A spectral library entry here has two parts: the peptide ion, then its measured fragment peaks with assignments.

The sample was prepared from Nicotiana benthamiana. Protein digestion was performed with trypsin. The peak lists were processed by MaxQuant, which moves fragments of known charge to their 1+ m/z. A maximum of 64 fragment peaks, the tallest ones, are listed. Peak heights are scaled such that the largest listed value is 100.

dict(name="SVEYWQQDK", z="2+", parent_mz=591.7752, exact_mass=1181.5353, mz=[101.0713, 102.0554, 110.0716, 114.0916, 120.0809, 129.0660, 129.1023, 130.0652, 130.0863, 136.0757, 145.0607, 147.1127, 158.0923, 159.0917, 159.1127, 170.0599, 174.0548, 175.1189, 186.0873, 187.0865, 187.1076, 191.1178, 201.1232, 213.2508, 219.1127, 229.1180, 235.1440, 246.1558, 247.1075, 262.1380, 265.1181, 273.1183, 275.1021, 293.1130, 298.1184, 315.1448, 316.1501, 334.1392, 350.1496, 372.1502, 372.1873, 373.1713, 382.1831, 390.1974, 443.2043, 461.1816, 478.2094, 483.2197, 500.2459, 501.2299, 518.2568, 558.2315, 560.2786, 564.3250, 669.2800, 687.3087, 704.3362, 777.4188, 867.3992, 963.4813, 978.4317, 996.4422, 1034.5203, 1166.4146], intensity=[7, 4, 12, 4, 16, 2, 6, 10, 3, 16, 3, 6, 2, 19, 100, 3, 2, 6, 3, 3, 35, 6, 2, 2, 3, 2, 2, 2, 6, 5, 5, 2, 2, 2, 2, 5, 11, 2, 3, 4, 6, 9, 3, 10, 2, 3, 3, 3, 6, 11, 9, 2, 4, 7, 2, 4, 23, 2, 21, 5, 6, 27, 2, 2], label=["immonium Q", "immonium E", "", "", "", "", "y1-H2O", "", "y1-NH3", "immonium Y", "", "y1", "", "immonium W", "a2", "", "", "", "", "", "b2", "", "VE-CO internal", "", "", "VE internal", "", "", "", "y2", "EY-CO internal", "", "EY-H2O internal", "EY internal", "", "WQ internal", "b3", "", "YW internal", "QQD internal", "y3-H2O", "y3-NH3", "", "y3", "WQQ internal", "", "YWQ internal", "", "y4-H2O", "y4-NH3", "y4", "WQQD internal", "", "", "", "y5-NH3", "y5", "", "y6", "", "y7-H2O", "y7", "", ""])
Confidence in the match: secure

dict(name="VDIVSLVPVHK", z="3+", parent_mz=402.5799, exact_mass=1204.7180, mz=[110.0716, 120.0809, 123.0805, 129.1023, 130.0863, 138.0661, 147.1127, 156.0768, 162.9899, 169.0858, 169.0971, 169.1333, 173.1284, 175.1188, 181.0002, 185.0809, 185.1648, 187.1077, 201.1232, 208.0391, 213.1598, 215.1026, 216.0440, 217.0520, 229.1181, 231.6447, 234.0547, 235.0626, 237.1345, 240.6500, 244.1654, 248.1506, 265.1292, 266.1609, 282.1810, 284.1714, 290.0809, 300.1915, 317.1040, 328.1866, 334.1870, 344.1276, 345.1354, 352.1974, 372.1588, 383.2400, 393.2241, 397.2079, 399.2591, 415.2184, 427.2545, 462.2822, 468.2816, 480.2928, 496.2764, 510.2919, 514.2869, 579.3614, 609.3599, 633.3715, 690.4187, 692.4446, 779.4770, 878.5439], intensity=[28, 4, 3, 10, 3, 3, 7, 12, 2, 4, 10, 3, 7, 3, 3, 3, 18, 14, 38, 5, 7, 11, 3, 12, 21, 6, 15, 17, 6, 7, 8, 5, 8, 28, 15, 47, 14, 7, 2, 17, 18, 3, 7, 10, 6, 6, 8, 39, 3, 8, 3, 8, 2, 100, 10, 16, 8, 15, 3, 2, 4, 6, 27, 7], label=["immonium H", "", "", "y1-H2O", "y1-NH3", "", "y1", "", "", "", "", "", "SL-CO internal", "", "", "", "IV-CO internal", "a2", "SL internal", "", "IV internal", "b2", "", "", "DI internal", "", "", "", "VH internal", "y4^2+", "", "", "", "y2-H2O", "", "y2", "", "a3", "", "b3", "PVH internal", "", "", "", "", "y3", "", "", "a4", "DIVS internal", "b4", "y4-H2O", "", "y4", "b5-H2O", "", "b5", "y5", "b6-H2O", "", "", "y6", "y7", "y8"])
Confidence in the match: secure

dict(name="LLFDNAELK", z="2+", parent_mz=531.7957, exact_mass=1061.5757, mz=[101.0714, 102.0554, 109.0651, 120.0809, 123.0806, 129.0659, 129.1023, 130.0863, 136.0757, 141.1021, 143.1178, 147.0762, 147.1127, 158.0923, 171.1126, 173.1284, 175.1189, 183.1126, 183.1491, 186.0871, 187.1077, 187.1438, 199.1804, 201.0868, 201.1232, 213.9515, 215.1388, 227.1752, 229.1182, 233.1130, 233.1647, 235.1075, 245.1283, 258.1447, 260.1966, 263.1023, 279.1335, 301.1140, 315.1293, 346.1278, 371.2286, 375.2021, 377.1451, 389.2390, 413.1298, 416.2617, 430.1558, 448.1828, 460.2761, 490.2770, 560.1978, 574.3192, 577.2251, 589.3451, 619.1676, 620.1764, 633.3197, 661.3628, 689.3462, 691.2496, 718.2368, 833.4338, 836.4142, 949.4988], intensity=[5, 4, 3, 40, 5, 5, 16, 9, 10, 3, 4, 3, 14, 3, 3, 10, 18, 3, 7, 5, 4, 8, 100, 3, 18, 16, 3, 27, 4, 5, 6, 3, 4, 4, 13, 3, 6, 4, 4, 3, 9, 3, 5, 4, 4, 6, 8, 4, 4, 3, 5, 17, 10, 3, 3, 4, 6, 3, 24, 3, 19, 4, 93, 15], label=["", "immonium E", "", "immonium F", "", "", "y1-H2O", "y1-NH3", "", "", "", "", "y1", "NA-CO internal", "", "", "", "", "", "NA internal", "", "", "a2", "AE internal", "", "", "", "b2", "", "", "", "FD-CO internal", "", "", "y2", "FD internal", "", "DNA internal", "NAE internal", "", "y3-H2O", "", "FDN internal", "y3", "", "", "DNAE internal", "FDNA internal", "y4", "", "", "y5", "", "", "", "", "", "", "y6", "", "", "", "y7", "y8"])
Confidence in the match: secure

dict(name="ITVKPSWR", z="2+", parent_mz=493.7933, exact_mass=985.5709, mz=[101.0714, 102.0554, 110.0716, 120.0809, 129.1023, 130.0863, 136.0756, 142.1226, 147.1127, 152.1069, 157.1336, 158.0924, 169.1335, 173.1284, 175.1189, 183.1128, 183.1491, 187.1440, 191.1178, 197.1284, 200.1028, 201.1233, 214.9517, 215.1389, 219.1127, 221.1283, 228.1705, 235.1439, 263.1388, 275.1711, 279.1337, 288.2027, 296.1966, 322.1874, 344.1926, 346.2079, 347.1379, 422.2395, 423.1689, 448.2305, 505.2764, 527.2731, 528.2560, 545.2830, 569.2750, 616.3085, 633.3351, 656.3511, 672.3671, 673.3779, 675.3307, 680.3052, 697.3327, 704.3722, 768.3704, 770.4286, 772.3845, 772.4458, 787.3940, 873.4934, 883.4775, 942.5102, 968.5679, 987.5696], intensity=[3, 2, 4, 37, 66, 4, 5, 7, 8, 2, 1, 2, 2, 18, 13, 1, 2, 20, 30, 14, 2, 6, 3, 18, 10, 3, 9, 3, 5, 2, 4, 2, 8, 1, 6, 2, 2, 3, 2, 3, 3, 2, 5, 100, 4, 2, 2, 4, 2, 46, 2, 2, 3, 12, 15, 3, 8, 37, 4, 28, 4, 1, 4, 40], label=["", "", "", "", "", "", "", "", "", "", "", "y1-NH3", "", "TV-CO internal", "y1", "TV-H2O internal", "", "a2", "", "b2-H2O", "", "TV internal", "", "b2", "", "", "VK internal", "", "", "", "", "", "b3-H2O", "", "", "", "", "", "", "y3", "", "y4-H2O", "y4-NH3", "y4", "", "", "", "y5-NH3", "", "y5", "", "", "", "", "", "", "", "y6", "", "y7", "", "", "", ""])
Confidence in the match: secure

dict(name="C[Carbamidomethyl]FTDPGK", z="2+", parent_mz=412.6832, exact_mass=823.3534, mz=[102.0547, 110.0713, 115.0866, 116.0705, 120.0806, 129.1021, 130.0861, 133.0429, 136.0755, 136.0870, 143.1177, 147.1126, 155.0815, 158.0921, 159.1127, 164.0819, 171.1127, 173.0923, 175.1187, 186.1236, 189.1020, 197.1282, 204.1340, 215.1388, 217.0971, 225.0732, 225.1234, 235.0903, 243.1337, 244.1658, 260.1972, 263.0849, 280.1114, 283.1755, 290.1455, 301.1425, 301.1868, 304.1613, 308.1061, 319.1873, 370.4749, 393.2245, 401.1769, 407.4836, 409.1537, 419.1880, 470.2119, 489.1433, 499.2973, 500.2687, 506.1700, 507.1556, 517.2621, 524.1808, 563.3307, 565.2726, 582.2509, 660.3485, 664.3278, 678.3555, 696.3583, 697.4031, 713.3295, 811.3196], intensity=[6, 6, 3, 2, 9, 27, 12, 14, 39, 3, 13, 24, 3, 5, 4, 2, 5, 3, 18, 5, 4, 17, 15, 12, 3, 5, 2, 2, 2, 2, 3, 13, 49, 4, 13, 4, 100, 6, 17, 3, 4, 12, 4, 5, 5, 26, 2, 2, 2, 2, 8, 2, 18, 10, 3, 15, 40, 3, 7, 5, 2, 5, 2, 2], label=["", "", "", "", "immonium F", "y1-H2O", "y1-NH3", "a1", "", "", "", "y1", "PG internal", "", "", "", "", "", "", "y2-H2O", "", "", "y2", "", "", "", "", "", "", "", "", "", "a2", "y3-H2O", "", "", "y3", "", "b2", "", "", "", "", "", "b3", "", "", "", "", "", "b4-H2O", "", "y5", "b4", "", "", "", "", "y6", "", "", "", "", ""])
Confidence in the match: secure

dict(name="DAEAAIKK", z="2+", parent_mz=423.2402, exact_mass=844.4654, mz=[101.0708, 102.0548, 129.1021, 130.0861, 141.0657, 147.1127, 152.0812, 159.0763, 169.0607, 173.0919, 175.1187, 187.0711, 201.0868, 242.1861, 257.1974, 260.1966, 269.1262, 272.1229, 275.2079, 279.1371, 290.1455, 298.1031, 316.1135, 387.1511, 388.2906, 403.2299, 457.2038, 458.1853, 459.3283, 514.2609, 530.3652, 531.2899, 538.2624, 545.2999, 557.2677, 567.2498, 585.2618, 641.3979, 643.3511, 652.3407, 659.4081, 670.3516, 673.3992, 698.3467, 701.3645, 716.3527, 717.3567, 727.4098, 730.4462, 808.4261, 826.4425, 844.4526], intensity=[2, 6, 19, 10, 2, 18, 1, 21, 2, 1, 4, 14, 2, 2, 1, 2, 2, 2, 5, 1, 3, 2, 4, 1, 2, 2, 2, 2, 5, 1, 14, 1, 1, 2, 2, 2, 18, 9, 2, 2, 16, 11, 4, 11, 2, 1, 1, 6, 5, 5, 19, 100], label=["", "immonium E", "y1-H2O", "y1-NH3", "", "y1", "", "a2", "b2-H2O", "", "", "b2", "", "", "y2-H2O", "", "", "AEA internal", "y2", "", "", "b3-H2O", "b3", "b4", "y3", "", "", "b5", "y4", "", "y5", "", "", "", "", "", "", "y6-H2O", "", "", "y6", "", "", "", "", "", "", "", "y7", "", "", ""])
Confidence in the match: secure